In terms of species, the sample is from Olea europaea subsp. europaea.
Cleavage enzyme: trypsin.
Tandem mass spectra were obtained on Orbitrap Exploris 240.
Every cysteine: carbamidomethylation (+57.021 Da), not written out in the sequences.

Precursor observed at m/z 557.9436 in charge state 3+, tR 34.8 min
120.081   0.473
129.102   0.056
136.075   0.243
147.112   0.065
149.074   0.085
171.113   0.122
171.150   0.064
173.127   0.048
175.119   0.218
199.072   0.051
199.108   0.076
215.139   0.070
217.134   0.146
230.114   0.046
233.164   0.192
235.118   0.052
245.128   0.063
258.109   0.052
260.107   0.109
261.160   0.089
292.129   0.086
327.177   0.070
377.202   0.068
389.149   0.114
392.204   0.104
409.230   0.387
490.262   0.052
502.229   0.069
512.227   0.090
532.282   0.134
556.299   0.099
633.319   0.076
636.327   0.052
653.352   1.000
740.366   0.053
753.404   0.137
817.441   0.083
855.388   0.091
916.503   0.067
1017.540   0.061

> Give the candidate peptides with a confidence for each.
MQEISESTIPFPHR
How sure: 99%

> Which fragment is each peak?
175.12 (y1); 409.23 (y3); 556.30 (y4); 653.35 (y5); 327.18 (y5^2); 260.11 (b2); 389.15 (b3); 502.23 (b4); 392.20 (y3-NH3); 636.33 (y5-NH3); 215.14 (internal-TI); 217.13 (internal-PF-CO); 230.11 (internal-QE-CO); 235.12 (internal-PH); 245.13 (internal-PF); 258.11 (internal-QE); 120.08 (imm F)

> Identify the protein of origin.
Cannabidiolic acid synthase-like (OLEA9_A120683, A0A8S0QR98), residues 74 to 87.